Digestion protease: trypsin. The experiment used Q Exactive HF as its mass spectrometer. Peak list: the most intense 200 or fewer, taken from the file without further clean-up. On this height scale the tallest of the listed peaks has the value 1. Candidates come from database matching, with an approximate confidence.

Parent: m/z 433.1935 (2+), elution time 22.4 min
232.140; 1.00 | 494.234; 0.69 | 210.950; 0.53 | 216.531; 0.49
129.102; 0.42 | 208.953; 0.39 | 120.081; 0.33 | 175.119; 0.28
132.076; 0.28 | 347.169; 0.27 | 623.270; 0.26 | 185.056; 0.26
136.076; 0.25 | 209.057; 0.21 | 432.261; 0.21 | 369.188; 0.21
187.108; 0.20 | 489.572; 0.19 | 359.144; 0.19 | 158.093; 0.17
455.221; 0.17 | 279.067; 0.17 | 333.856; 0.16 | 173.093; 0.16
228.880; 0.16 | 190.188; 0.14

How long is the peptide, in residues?
Length: 7 residues.

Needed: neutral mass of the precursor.
That works out to 864.372 Da: (m/z − 1.00728) × 2.

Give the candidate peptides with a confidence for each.
1. NQEFDGR: 0.98

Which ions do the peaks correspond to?
120.081 [immonium F]; 158.093 [y1-17]; 175.119 [y1]; 232.140 [y2]; 347.169 [y3]; 494.234 [y4]; 623.270 [y5]